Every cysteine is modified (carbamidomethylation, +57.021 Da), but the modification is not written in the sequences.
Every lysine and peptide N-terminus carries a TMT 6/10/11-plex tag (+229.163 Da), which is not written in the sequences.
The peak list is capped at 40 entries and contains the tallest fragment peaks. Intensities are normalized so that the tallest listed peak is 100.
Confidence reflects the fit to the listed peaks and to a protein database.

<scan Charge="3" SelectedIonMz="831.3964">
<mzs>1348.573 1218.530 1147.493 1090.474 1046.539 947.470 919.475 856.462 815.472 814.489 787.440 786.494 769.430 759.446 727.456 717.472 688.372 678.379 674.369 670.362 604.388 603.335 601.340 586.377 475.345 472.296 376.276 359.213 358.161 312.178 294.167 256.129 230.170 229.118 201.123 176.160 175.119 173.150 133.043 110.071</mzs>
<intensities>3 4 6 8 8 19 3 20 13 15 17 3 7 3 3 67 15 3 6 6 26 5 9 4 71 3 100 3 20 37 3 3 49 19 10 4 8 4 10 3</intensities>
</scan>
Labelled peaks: 110.07 (Imm-H); 133.04 (Imm-C(cam)); 175.12 (y1); 230.17 (tag ion); 256.13 (int. PGT); 294.17 (y2-18); 312.18 (y2); 359.21 (b1); 472.30 (b2); 601.34 (b3); 670.36 (b4-18); 688.37 (b4); 759.45 (a5); 769.43 (b5-18); 787.44 (b5); 919.48 (a6); 947.47 (b6); 1046.54 (b7); 1090.47 (y9); 1147.49 (y10); 1218.53 (y11)
Possible peptides:
#1 ELESVCVVEAGPGTCTFDHR - 99%
Formula: C102[13C]4H167N28[15N]O36S2
Calculated mass: 2491.1674 Da
Explained intensity: 36%
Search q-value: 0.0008
From protein: 2',5'-phosphodiesterase 12 (PDE12, Q6L8Q7)
Residues: 263-282
Organism: Homo sapiens
Neutral mass: 2491.167 Da
Order not shown by the fragments: V8-E9, P12-D18

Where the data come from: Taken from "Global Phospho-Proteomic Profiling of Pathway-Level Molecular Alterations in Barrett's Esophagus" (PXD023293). Sample from Homo sapiens. Sample conditions: material: esophageal biopsy; multiplexed: Barrett's esophagus, paired adjacent normal and non-Barrett's control biopsies. Protease for the digest: trypsin. What were the spectra measured on? Q Exactive HF-X. Fragment peaks have been charge-reduced to 1+ wherever their charge could be determined.